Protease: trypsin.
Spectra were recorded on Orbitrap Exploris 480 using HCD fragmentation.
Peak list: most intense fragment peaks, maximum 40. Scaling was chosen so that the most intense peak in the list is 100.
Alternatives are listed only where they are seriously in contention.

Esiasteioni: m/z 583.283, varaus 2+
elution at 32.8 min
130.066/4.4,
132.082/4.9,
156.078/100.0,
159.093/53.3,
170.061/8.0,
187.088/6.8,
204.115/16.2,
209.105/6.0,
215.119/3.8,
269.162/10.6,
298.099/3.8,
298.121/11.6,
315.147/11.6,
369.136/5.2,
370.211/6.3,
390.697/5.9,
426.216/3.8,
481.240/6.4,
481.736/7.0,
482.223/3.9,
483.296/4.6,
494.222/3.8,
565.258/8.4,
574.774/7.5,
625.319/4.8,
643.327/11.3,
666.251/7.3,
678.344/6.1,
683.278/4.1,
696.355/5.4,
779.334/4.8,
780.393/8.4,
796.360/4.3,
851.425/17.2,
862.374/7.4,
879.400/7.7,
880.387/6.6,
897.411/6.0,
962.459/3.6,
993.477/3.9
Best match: WQAHC[Carbamidomethyl]LTLH (secure, 99%)
Monoisotopic mass: 1164.5498 Da; Bonds covered: 7 of 8; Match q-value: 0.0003; Observed mass: 1164.551 Da; Order taken from the database: W1-Q2
Peak identities:
130.066/4.4 ?,
132.082/4.9 ?,
156.078/100.0 y1,
159.093/53.3 imm(W),
170.061/8.0 ?,
187.088/6.8 ?,
204.115/16.2 ?,
209.105/6.0 AH internal,
215.119/3.8 ?,
269.162/10.6 y2,
298.099/3.8 HC[Carbamidomethyl] internal,
298.121/11.6 b2-NH3,
315.147/11.6 b2,
369.136/5.2 AHC[Carbamidomethyl] internal,
370.211/6.3 y3,
390.697/5.9 y6++,
426.216/3.8 y7++,
481.240/6.4 y8-H2O++,
481.736/7.0 y8-NH3++,
482.223/3.9 AHC[Carbamidomethyl]L internal,
483.296/4.6 y4,
494.222/3.8 ?,
565.258/8.4 ?,
574.774/7.5 prec-NH3++,
625.319/4.8 y5-H2O,
643.327/11.3 y5,
666.251/7.3 b5-NH3,
678.344/6.1 ?,
683.278/4.1 b5,
696.355/5.4 ?,
779.334/4.8 b6-NH3,
780.393/8.4 y6,
796.360/4.3 b6,
851.425/17.2 y7,
862.374/7.4 ?,
879.400/7.7 b7-H2O,
880.387/6.6 b7-NH3,
897.411/6.0 b7,
962.459/3.6 y8-NH3,
993.477/3.9 ?